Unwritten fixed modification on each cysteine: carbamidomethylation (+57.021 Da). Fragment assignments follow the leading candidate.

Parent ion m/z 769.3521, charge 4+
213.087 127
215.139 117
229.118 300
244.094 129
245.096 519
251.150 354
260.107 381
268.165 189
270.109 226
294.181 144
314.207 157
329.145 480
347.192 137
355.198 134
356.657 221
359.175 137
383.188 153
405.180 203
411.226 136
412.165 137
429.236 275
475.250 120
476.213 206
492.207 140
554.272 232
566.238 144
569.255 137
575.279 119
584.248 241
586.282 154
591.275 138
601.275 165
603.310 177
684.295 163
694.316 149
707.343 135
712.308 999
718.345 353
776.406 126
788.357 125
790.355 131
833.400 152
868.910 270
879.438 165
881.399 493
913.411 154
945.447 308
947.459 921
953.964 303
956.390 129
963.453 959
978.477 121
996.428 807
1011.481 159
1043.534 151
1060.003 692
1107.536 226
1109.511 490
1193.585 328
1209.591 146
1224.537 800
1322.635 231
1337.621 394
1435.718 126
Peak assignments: nothing assigned
Peptide call: unassigned

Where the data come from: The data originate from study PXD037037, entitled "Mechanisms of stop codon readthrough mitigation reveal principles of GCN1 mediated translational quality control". The study covers Caenorhabditis elegans and Homo sapiens. Digestion: trypsin. Spectra were recorded on Q Exactive HF using HCD fragmentation.